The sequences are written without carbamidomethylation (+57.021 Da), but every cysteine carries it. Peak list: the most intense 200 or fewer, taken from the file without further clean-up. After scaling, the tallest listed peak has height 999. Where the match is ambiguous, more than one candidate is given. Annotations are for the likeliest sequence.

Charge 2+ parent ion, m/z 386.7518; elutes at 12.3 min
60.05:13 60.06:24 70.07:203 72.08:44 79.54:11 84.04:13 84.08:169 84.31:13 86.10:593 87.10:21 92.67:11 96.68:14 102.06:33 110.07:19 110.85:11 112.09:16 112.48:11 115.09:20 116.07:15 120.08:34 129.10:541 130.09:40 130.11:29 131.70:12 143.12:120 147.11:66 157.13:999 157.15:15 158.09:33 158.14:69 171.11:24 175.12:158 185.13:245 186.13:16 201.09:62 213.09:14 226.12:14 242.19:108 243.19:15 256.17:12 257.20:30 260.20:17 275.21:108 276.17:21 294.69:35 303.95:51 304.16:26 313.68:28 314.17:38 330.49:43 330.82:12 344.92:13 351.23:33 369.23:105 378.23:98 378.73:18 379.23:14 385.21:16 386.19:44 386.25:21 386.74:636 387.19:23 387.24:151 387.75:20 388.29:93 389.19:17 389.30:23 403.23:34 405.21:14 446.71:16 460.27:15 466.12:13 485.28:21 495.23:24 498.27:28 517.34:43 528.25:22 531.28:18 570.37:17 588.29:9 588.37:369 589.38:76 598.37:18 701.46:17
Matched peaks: y1 at 147.11, y2 at 275.21, y4 at 517.34, y5 at 588.37, y5²⁺ at 294.69, y6 at 701.46, y6²⁺ at 351.23, b2 at 185.13, b3 at 256.17, y1-H2O at 129.10, y1-NH3 at 130.09, y2-H2O at 257.20, y5-H2O at 570.37, a2 at 157.13, internal AE at 201.09, internal IK at 242.19, internal IAE at 314.17, immonium E-H2O at 84.04, immonium K-NH3 at 84.08, immonium L/I at 86.10, immonium E at 102.06, immonium L/I 13C at 87.10, y1-H2O 13C at 130.11, a2 13C at 158.14, b2 13C at 186.13, internal IK 13C at 243.19, y5 13C at 589.38
First choice: AIAEIKK
Conf.: 0.95
Close rivals: none
Modified residues: none
Precursor error: +4.7 ppm
Order taken from the database: E4-I5

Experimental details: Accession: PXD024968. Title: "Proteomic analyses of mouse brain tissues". The sample was obtained from Mus musculus. Digestion was done with trypsin. Mass spectrometer Q Exactive HF, fragmentation HCD.